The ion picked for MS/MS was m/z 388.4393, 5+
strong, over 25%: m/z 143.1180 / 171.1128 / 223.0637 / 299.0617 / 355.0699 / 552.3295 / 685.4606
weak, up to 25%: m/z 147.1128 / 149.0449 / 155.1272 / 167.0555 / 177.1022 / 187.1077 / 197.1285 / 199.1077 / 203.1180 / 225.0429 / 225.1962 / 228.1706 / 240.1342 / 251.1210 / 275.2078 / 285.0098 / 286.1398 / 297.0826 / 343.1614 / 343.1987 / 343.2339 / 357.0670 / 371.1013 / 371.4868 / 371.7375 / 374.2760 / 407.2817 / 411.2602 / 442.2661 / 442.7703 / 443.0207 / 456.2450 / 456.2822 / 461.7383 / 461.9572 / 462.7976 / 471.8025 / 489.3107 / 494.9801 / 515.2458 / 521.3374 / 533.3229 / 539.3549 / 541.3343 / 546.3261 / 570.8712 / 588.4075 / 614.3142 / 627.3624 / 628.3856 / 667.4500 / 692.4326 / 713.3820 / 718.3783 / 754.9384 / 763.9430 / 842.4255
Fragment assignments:
  143.1180 a(2)
  147.1128 y(1)
  171.1128 b(2)
  199.1077 internal-PT
  228.1706 internal-VK
  275.2078 y(2)
  286.1398 internal-LGD
  343.1614 internal-GLGD
  343.1987 internal-DVK
  343.2339 y(6)++
  374.2760 y(3)
  407.2817 y(7)++
  411.2602 internal-PTIV
  442.2661 internal-VKDV
  456.2450 b(5)
  456.2822 internal-VVEK
  461.9572 y(12)+++
  462.7976 y(8)-H2O++
  471.8025 y(8)++
  494.9801 y(13)+++
  521.3374 y(9)++
  533.3229 y(14)+++
  539.3549 internal-PTIVK
  552.3295 y(15)+++
  570.8712 y(10)++
  588.4075 y(5)
  627.3624 b(12)++
  628.3856 y(11)++
  667.4500 y(6)-H2O
  685.4606 y(6)
  692.4326 y(12)++
Leading candidate: LGLGDVKDVVEKPTIVKK
Assignment confidence: 0.99
Runners-up: -
Modified residues: none; Molecular formula: C88H156N22O26; Calculated monoisotopic mass: 1937.1561 Da; Explained intensity: 56%; Bonds covered: 15 of 17; From protein: Regulator of chromosome condensation (Rcc1, P25171); Residues: 325-342; Species: Drosophila melanogaster

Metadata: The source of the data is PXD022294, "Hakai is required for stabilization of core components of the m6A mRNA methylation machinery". The sample comes from Drosophila melanogaster. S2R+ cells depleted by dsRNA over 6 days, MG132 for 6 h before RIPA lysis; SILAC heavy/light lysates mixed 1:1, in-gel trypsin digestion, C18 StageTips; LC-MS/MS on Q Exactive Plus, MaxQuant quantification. Enzyme: trypsin. Spectra were recorded on Q Exactive Plus using HCD fragmentation.